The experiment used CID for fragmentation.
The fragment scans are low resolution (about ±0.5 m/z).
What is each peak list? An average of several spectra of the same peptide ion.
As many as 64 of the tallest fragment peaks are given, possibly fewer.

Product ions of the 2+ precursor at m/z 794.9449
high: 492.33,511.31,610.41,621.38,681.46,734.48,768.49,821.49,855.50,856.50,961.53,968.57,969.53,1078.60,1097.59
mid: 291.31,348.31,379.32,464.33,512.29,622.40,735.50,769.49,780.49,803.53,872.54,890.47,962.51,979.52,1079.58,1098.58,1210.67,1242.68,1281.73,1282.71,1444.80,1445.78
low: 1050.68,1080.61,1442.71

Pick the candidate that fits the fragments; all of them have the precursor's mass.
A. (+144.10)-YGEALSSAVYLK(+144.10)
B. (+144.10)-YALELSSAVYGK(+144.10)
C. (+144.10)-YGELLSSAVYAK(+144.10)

Answer: B ((+144.10)-YALELSSAVYGK(+144.10)).

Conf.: 0.99
Explained peaks:
* 291.31 = y1
* 348.31 = y2
* 511.31 = y3
* 610.41 = y4
* 681.46 = y5
* 768.49 = y6
* 855.50 = y7
* 968.57 = y8
* 1097.59 = y9
* 1210.67 = y10
* 1281.73 = y11
* 379.32 = b2
* 492.33 = b3
* 621.38 = b4
* 734.48 = b5
* 821.49 = b6
* 979.52 = b8
* 1078.60 = b9
* 803.53 = b6-H2O
* 890.47 = b7-H2O
* 961.53 = b8-H2O
* 464.33 = a3
* 1050.68 = a9
* 512.29 = y3 isotope
* 622.40 = b4 isotope
* 735.50 = b5 isotope
* 769.49 = y6 isotope
* 856.50 = y7 isotope
* 962.51 = b8-H2O isotope
* 969.53 = y8 isotope
* 1098.58 = y9 isotope
* 1282.71 = y11 isotope